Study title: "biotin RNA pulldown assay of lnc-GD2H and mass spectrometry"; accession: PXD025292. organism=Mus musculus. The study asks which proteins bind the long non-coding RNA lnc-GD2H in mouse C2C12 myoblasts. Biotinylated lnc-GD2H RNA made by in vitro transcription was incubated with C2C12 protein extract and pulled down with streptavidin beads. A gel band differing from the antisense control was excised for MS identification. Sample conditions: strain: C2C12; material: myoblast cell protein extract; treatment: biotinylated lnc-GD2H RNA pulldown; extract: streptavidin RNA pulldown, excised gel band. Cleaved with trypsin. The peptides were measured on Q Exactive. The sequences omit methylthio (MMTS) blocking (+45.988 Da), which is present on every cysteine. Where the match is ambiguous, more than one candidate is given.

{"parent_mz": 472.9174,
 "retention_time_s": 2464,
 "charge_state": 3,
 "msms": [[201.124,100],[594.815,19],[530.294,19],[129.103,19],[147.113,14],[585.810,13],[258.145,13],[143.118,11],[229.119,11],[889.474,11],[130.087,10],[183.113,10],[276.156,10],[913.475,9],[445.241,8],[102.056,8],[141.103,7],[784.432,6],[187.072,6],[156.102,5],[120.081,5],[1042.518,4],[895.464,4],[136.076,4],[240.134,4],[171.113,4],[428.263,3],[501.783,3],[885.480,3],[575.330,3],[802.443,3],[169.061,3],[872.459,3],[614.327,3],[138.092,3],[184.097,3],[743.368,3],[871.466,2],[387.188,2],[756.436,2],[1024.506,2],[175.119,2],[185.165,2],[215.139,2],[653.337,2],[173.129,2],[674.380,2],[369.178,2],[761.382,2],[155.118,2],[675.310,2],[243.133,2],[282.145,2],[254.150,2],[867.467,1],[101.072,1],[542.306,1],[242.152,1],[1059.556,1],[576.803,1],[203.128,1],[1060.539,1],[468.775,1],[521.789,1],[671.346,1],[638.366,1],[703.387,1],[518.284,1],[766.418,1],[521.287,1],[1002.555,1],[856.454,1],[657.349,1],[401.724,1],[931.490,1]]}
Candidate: DLEGLSQRLEEK [0.99]
PTMs: none
Formula: C59H101N17O23
Mass error: +3.3 ppm
Cleavages seen: 9 of 11
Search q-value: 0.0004
Species: Mus musculus
Order taken from the database: D1-L2, L9-E10
Matched peaks: 101.072 is imm Q; 102.056 is imm E; 129.103 is y1-H2O; 130.087 is y1-NH3; 143.118 is internal GL-CO; 147.113 is y1; 169.061 is internal EG-H2O; 171.113 is internal GL; 187.072 is internal EG; 201.124 is a2; 215.139 is internal LE-CO; 229.119 is b2; 243.133 is internal LE; 258.145 is y2-H2O; 276.156 is y2; 387.188 is y3-H2O; 401.724 is y6²⁺; 445.241 is y7²⁺; 501.783 is y8²⁺; 518.284 is y4; 521.287 is y9-H2O²⁺; 521.789 is y9-H2O²⁺ iso1; 530.294 is y9²⁺; 585.810 is y10-H2O²⁺; 594.815 is y10²⁺; 674.380 is y5; 784.432 is y6-H2O; 802.443 is y6; 871.466 is y7-H2O; 889.474 is y7; 1002.555 is y8